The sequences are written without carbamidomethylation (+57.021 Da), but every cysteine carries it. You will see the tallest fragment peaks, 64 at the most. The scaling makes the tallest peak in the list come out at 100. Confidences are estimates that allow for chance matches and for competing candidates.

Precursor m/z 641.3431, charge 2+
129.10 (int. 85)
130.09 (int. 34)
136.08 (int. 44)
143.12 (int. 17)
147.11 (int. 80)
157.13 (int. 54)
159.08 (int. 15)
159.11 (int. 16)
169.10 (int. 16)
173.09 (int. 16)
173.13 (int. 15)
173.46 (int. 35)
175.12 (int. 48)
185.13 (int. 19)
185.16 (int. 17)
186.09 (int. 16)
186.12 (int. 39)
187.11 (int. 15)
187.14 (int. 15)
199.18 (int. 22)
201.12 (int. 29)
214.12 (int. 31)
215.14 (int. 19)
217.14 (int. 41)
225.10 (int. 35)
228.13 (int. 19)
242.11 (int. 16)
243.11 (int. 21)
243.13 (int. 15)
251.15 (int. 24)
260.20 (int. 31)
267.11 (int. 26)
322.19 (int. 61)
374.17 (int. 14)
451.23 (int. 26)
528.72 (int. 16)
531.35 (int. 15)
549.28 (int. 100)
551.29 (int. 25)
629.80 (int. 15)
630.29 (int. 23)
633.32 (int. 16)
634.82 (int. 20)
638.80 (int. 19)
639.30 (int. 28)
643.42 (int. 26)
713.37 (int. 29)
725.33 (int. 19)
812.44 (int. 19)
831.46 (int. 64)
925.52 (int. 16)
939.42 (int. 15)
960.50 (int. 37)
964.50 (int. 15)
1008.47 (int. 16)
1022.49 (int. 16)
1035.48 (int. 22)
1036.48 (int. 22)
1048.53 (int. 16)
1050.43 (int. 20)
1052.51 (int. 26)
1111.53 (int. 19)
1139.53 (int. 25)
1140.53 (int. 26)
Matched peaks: y1 (147.11); y2 (260.20); y5 (531.35); y9 (831.46); y10 (960.50); y11^2 (549.28); b2 (185.13); b3 (322.19); b4 (451.23); b11 (1022.49); y1-H2O (129.10); y1-NH3 (130.09); a2 (157.13); internal GAG (186.09)
Plausible peptides:
1. AIHEGAGN[Deamidated]ASLIK: 0.95
Mods: deamidation on N8 | Formula: C55H92N16O19 | Monoisotopic mass: 1280.6725 Da | Mass error: -0.6 ppm | Intensity explained: 36% | Cleavages seen: 6 of 12 | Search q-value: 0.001

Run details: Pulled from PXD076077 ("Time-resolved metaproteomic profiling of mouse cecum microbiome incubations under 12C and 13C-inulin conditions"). Peptides were generated by digestion with trypsin. The fragmentation method was HCD, and the measurements were made on Orbitrap Fusion.